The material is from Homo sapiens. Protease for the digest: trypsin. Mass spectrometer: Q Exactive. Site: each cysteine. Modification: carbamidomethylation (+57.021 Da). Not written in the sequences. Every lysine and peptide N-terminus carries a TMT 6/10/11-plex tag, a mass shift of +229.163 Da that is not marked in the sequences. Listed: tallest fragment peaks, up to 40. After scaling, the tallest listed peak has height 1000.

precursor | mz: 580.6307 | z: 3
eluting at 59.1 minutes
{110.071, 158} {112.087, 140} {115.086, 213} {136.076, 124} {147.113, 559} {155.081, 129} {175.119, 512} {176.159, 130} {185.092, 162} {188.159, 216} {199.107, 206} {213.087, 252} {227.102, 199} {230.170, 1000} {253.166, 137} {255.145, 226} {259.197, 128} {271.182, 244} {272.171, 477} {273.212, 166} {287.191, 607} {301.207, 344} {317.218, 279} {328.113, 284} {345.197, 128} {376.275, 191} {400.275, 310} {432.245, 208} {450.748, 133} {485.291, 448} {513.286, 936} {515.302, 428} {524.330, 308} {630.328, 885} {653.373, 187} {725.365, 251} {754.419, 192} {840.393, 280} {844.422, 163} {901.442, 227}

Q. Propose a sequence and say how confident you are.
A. {"GPEPDDETELRPR": "99%"}

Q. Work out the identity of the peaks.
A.
| m/z | ion |
|---|---|
| 112.087 | Imm-R-NH3 |
| 175.119 | y1 |
| 185.092 | PD-CO internal |
| 199.107 | PE-CO internal |
| 213.087 | PD internal |
| 227.102 | PE internal |
| 230.170 | whole tag |
| 255.145 | y2-NH3 |
| 259.197 | a1 |
| 271.182 | y4(2+) |
| 272.171 | y2 |
| 287.191 | b1 |
| 328.113 | PDD internal |
| 450.748 | y7(2+) |
| 485.291 | a3 |
| 513.286 | b3 |
| 524.330 | y4-NH3 |
| 653.373 | y5-NH3 |
| 725.365 | b5 |
| 754.419 | y6-NH3 |
| 840.393 | b6 |

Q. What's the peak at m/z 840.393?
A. m/z 840.393 is labelled b6, which refers to the first 6 residues (GPEPDD), charge 1+.

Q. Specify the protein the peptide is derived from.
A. Eukaryotic translation initiation factor 2-alpha kinase 3 (EIF2AK3, Q9NZJ5), residues 89 to 101.

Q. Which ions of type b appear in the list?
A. b1, b3, b5 and b6.